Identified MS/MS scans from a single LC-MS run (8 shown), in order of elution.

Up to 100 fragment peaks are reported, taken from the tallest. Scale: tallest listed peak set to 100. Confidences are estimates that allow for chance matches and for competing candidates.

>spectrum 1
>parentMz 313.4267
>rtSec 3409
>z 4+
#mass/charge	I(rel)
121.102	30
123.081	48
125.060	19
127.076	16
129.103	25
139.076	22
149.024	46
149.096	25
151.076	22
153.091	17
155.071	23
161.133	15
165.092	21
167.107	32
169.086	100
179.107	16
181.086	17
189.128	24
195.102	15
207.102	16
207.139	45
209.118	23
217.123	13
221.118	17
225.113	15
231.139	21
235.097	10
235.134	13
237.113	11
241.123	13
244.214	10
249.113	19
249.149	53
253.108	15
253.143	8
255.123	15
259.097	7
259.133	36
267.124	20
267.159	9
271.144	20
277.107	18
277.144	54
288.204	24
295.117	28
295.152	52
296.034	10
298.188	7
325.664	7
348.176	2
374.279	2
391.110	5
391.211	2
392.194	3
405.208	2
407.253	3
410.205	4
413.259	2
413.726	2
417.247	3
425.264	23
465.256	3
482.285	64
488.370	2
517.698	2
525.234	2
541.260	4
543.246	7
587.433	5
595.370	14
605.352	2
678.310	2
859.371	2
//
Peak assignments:
m/z 288.204: y2
m/z 298.188: y5++
m/z 405.208: b8-NH3++
m/z 407.253: y3-H2O
m/z 410.205: b4-H2O
m/z 413.726: b8++
m/z 425.264: y3
m/z 465.256: y4-NH3
m/z 482.285: y4
m/z 525.234: b5-H2O
m/z 543.246: b5
m/z 595.370: y5
ID: (pyro)-QTKSDILGHLR [90%]
Intensity explained: 12%
Source protein: Collagen alpha-3(VI) chain (COL6A3, P12111)
Observed mass: 1249.678 Da
Order taken from the database: Q1-D5, L10-R11

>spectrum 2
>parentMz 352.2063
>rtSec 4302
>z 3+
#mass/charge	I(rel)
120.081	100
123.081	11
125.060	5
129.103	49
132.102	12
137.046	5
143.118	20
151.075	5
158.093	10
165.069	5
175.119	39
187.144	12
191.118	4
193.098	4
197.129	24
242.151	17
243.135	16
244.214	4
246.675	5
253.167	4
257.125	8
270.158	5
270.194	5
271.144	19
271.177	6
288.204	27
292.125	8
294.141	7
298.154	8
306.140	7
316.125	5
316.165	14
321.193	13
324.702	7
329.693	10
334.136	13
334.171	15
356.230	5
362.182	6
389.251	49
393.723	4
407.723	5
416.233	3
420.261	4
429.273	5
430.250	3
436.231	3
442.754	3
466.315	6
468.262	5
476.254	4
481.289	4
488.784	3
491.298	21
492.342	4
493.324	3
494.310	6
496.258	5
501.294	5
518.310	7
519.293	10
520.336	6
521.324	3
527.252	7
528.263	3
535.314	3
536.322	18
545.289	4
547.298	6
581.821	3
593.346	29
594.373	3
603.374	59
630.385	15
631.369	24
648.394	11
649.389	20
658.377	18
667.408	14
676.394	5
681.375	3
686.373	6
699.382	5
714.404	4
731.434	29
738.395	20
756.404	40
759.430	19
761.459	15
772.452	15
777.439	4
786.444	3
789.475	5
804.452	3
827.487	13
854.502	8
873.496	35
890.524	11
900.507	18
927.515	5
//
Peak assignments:
m/z 120.081: F immonium
m/z 143.118: a2
m/z 158.093: y1-NH3
m/z 175.119: y1
m/z 270.194: y2-H2O
m/z 271.177: y2-NH3
m/z 288.204: y2
m/z 356.230: b4
m/z 389.251: y3
m/z 442.754: y7++
m/z 491.298: a5
m/z 496.258: int. KGYF
m/z 518.310: y4-H2O
m/z 519.293: b5
m/z 536.322: y4
m/z 681.375: y5-H2O
m/z 699.382: y5
m/z 738.395: y6-H2O
m/z 756.404: y6
ID: AVKGYFTLR [99%]
Intensity explained: 33%
Source protein: General transcription factor 3C polypeptide 4 (GTF3C4, Q9UKN8)
Observed mass: 1053.597 Da
Order taken from the database: A1-V2

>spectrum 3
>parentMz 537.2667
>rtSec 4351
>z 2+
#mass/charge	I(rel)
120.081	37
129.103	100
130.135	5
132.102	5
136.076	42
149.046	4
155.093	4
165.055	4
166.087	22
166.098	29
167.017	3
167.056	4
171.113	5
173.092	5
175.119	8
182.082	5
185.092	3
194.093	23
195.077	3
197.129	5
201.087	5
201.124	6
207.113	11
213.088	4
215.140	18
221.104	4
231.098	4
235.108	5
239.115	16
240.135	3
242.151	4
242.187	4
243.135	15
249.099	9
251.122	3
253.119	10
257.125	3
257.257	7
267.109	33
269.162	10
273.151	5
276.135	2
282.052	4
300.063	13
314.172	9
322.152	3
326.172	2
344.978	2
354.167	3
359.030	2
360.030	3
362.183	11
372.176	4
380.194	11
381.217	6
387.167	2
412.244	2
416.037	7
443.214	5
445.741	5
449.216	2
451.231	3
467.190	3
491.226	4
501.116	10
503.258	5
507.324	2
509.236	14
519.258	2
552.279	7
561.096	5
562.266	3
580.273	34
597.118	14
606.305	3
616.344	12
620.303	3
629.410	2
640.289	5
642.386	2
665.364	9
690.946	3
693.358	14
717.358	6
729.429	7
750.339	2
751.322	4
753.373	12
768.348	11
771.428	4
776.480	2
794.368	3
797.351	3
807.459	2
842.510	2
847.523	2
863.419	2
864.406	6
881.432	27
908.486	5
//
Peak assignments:
m/z 132.102: y1
m/z 136.076: Y immonium
m/z 215.140: a2
m/z 243.135: b2
m/z 269.162: y2
m/z 519.258: y4
m/z 620.303: y5
m/z 717.358: y6
ID: LENPTSYHL [90%]
Intensity explained: 12%
Source protein: Transcription factor EB (TFEB, P19484)
Observed mass: 1072.519 Da
Order taken from the database: L1-E2, S6-Y7

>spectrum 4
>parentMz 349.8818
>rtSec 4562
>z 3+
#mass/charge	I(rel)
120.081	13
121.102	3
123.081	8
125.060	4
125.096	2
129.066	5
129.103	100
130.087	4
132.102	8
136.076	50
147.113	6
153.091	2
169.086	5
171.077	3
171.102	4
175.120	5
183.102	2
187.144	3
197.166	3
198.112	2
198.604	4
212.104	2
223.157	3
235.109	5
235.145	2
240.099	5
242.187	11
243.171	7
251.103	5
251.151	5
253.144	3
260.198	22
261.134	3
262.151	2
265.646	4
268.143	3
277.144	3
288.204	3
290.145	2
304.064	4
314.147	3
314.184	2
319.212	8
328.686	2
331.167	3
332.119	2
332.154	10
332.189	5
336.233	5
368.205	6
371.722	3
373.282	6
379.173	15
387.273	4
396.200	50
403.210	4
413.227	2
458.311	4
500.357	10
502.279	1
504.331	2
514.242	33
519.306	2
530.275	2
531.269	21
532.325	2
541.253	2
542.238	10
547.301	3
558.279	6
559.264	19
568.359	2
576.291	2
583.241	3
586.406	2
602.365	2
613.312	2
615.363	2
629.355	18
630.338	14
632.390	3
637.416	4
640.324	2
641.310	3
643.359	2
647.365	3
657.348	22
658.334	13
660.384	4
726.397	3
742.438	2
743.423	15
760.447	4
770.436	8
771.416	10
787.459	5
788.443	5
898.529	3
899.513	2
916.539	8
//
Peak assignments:
m/z 132.102: y1
m/z 136.076: Y immonium
m/z 187.144: y3++
m/z 198.112: b3-H2O++
m/z 198.604: b3-NH3++
m/z 240.099: b2-NH3
m/z 242.187: y2-H2O
m/z 243.171: y2-NH3
m/z 260.198: y2
m/z 373.282: y3
m/z 396.200: b3-NH3
m/z 413.227: b3
m/z 532.325: int. RYVL
m/z 547.301: int. QRYV
m/z 558.279: b4-H2O
m/z 559.264: b4-NH3
m/z 576.291: b4
m/z 657.348: b5-H2O
m/z 658.334: b5-NH3
m/z 760.447: a6
m/z 770.436: b6-H2O
m/z 771.416: b6-NH3
m/z 788.443: b6
m/z 898.529: b7-H2O
m/z 899.513: b7-NH3
m/z 916.539: b7
ID: QQRYVLKI [99%]
Intensity explained: 37%
Source protein: Angiopoietin-2 (ANGPT2, O15123)
Observed mass: 1046.624 Da
Order taken from the database: Q1-R3

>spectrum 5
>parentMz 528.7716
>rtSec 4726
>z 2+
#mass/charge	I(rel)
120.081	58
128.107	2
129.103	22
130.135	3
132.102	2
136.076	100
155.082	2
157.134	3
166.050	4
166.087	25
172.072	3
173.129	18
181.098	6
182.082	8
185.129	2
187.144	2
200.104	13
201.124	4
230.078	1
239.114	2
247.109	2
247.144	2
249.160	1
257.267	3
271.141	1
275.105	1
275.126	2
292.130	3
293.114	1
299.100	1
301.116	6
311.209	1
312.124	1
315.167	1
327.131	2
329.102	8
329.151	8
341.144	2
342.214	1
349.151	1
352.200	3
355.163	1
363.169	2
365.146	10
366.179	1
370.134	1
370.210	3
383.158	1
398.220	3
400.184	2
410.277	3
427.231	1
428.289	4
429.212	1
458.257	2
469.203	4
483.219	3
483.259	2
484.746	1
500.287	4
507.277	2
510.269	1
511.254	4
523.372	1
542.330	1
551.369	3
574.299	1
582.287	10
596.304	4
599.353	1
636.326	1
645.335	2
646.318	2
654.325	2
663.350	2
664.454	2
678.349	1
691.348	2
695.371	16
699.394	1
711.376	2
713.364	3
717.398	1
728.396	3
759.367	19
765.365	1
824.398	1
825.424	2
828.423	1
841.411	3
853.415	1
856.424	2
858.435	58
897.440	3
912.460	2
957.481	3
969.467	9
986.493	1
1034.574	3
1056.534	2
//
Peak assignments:
m/z 120.081: F immonium
m/z 136.076: Y immonium
m/z 166.087: y1
m/z 172.072: int. NG
m/z 173.129: a2
m/z 201.124: b2
m/z 271.141: int. VNG
m/z 275.105: int. EY-H2O
m/z 293.114: int. EY
m/z 301.116: int. NGE
m/z 311.209: b3-H2O
m/z 329.151: y2
m/z 342.214: int. KVN
m/z 400.184: int. VNGE
m/z 410.277: b4-H2O
m/z 428.289: b4
m/z 542.330: b5
m/z 599.353: b6
m/z 711.376: b7-NH3
m/z 728.396: b7
m/z 856.424: y7
m/z 1056.534: prec
ID: SIKVNGEYF [99%]
Intensity explained: 44%
Source protein: Oncostatin-M-specific receptor subunit beta (OSMR, Q99650)
Observed mass: 1055.529 Da
Order taken from the database: S1-I2, K3-V4

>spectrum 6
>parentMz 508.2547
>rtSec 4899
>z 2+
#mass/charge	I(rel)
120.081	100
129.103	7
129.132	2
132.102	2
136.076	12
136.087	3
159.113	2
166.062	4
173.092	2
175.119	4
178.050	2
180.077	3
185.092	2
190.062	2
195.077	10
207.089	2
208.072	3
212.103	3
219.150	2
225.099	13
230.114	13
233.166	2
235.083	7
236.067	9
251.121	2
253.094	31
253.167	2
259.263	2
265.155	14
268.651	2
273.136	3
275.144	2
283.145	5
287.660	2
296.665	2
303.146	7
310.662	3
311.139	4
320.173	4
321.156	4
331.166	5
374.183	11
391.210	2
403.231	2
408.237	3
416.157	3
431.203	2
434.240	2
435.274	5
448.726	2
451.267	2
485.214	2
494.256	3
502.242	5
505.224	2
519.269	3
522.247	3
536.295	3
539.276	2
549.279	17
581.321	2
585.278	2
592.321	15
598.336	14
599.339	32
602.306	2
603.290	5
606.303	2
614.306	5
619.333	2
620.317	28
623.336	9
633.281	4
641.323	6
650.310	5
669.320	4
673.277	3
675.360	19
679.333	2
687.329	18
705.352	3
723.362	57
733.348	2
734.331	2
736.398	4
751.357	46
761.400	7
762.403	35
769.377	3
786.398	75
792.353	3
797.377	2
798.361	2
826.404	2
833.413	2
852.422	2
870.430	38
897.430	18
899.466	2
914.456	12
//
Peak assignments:
m/z 120.081: F immonium
m/z 136.076: Y immonium
m/z 212.103: b2-H2O
m/z 230.114: b2
m/z 265.155: y2
m/z 275.144: b4++
m/z 310.662: b5++
m/z 320.173: int. YR
m/z 391.210: int. YRA
m/z 519.269: int. QYRA
m/z 522.247: int. YRAM
m/z 549.279: b4
m/z 592.321: a5
m/z 602.306: b5-H2O
m/z 603.290: b5-NH3
m/z 606.303: y5-NH3
m/z 620.317: b5
m/z 623.336: y5
m/z 723.362: a6
m/z 733.348: b6-H2O
m/z 734.331: b6-NH3
m/z 751.357: b6
m/z 769.377: y6-NH3
m/z 786.398: y6
m/z 897.430: y7-NH3
m/z 914.456: y7
ID: TQYRAMFV [99%]
Intensity explained: 52%
Source protein: E2F-associated phosphoprotein (EAPP, Q56P03)
Observed mass: 1014.495 Da
Order taken from the database: F7-V8

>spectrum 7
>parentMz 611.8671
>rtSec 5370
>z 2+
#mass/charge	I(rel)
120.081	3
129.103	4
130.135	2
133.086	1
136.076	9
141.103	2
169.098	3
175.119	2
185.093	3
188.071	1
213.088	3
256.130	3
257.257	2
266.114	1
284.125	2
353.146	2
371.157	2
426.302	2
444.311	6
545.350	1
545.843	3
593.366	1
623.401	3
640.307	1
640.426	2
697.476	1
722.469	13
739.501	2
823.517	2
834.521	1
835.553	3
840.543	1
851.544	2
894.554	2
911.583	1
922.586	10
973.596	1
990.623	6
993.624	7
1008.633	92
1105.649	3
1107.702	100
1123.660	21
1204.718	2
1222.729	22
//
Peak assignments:
m/z 141.103: int. PA-CO
m/z 169.098: int. PA
m/z 185.093: a2
m/z 213.088: b2
m/z 256.130: a3
m/z 266.114: b3-H2O
m/z 284.125: b3
m/z 353.146: b4-H2O
m/z 371.157: b4
m/z 545.350: y10-H2O++
m/z 545.843: y10-NH3++
m/z 722.469: y6-NH3
m/z 739.501: y6
m/z 835.553: y7-NH3
m/z 922.586: y8-NH3
m/z 993.624: y9-NH3
m/z 1105.649: b10
m/z 1107.702: y10
m/z 1222.729: prec
ID: DPASLPRVLRV [99%]
Intensity explained: 51%
Source protein: Protein THEMIS2 (THEMIS2, Q5TEJ8)
Observed mass: 1221.720 Da
Order taken from the database: P6-R10

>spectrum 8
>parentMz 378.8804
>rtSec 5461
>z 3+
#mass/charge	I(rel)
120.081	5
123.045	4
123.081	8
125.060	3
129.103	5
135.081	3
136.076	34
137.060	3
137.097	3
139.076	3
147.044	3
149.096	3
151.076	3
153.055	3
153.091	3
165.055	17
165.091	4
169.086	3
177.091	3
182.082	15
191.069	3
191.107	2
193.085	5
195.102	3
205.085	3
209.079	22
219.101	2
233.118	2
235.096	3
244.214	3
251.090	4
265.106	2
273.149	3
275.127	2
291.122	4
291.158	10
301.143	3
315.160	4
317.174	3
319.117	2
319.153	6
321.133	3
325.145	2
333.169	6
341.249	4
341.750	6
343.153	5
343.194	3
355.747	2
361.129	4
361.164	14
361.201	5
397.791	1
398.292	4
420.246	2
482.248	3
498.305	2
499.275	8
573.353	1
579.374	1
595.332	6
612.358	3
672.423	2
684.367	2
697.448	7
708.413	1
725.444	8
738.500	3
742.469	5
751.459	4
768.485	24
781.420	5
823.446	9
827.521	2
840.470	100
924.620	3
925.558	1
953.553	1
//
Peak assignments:
m/z 136.076: Y immonium
m/z 182.082: y1
m/z 482.248: b4-NH3
m/z 498.305: int. DRLL
m/z 499.275: b4
m/z 595.332: b5-NH3
m/z 612.358: b5
m/z 697.448: a6
m/z 708.413: b6-NH3
m/z 725.444: b6
m/z 823.446: b7-NH3
m/z 840.470: b7
m/z 925.558: a8
m/z 953.553: b8
ID: RADRLLDLY [99%]
Intensity explained: 41%
Source protein: Matrix remodeling-associated protein 8 (MXRA8, Q9BRK3)
Observed mass: 1133.619 Da
Order taken from the database: R1-R4

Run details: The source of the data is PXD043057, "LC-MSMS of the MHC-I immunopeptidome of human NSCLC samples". This one is from Homo sapiens. The sample: material: lung tumor tissue; clinical group: non-small cell lung carcinoma; extract: MHC class I immunoprecipitation (W6/32), eluted peptides. Enzyme: none (no digestion step). Instrument of acquisition: orbitrap.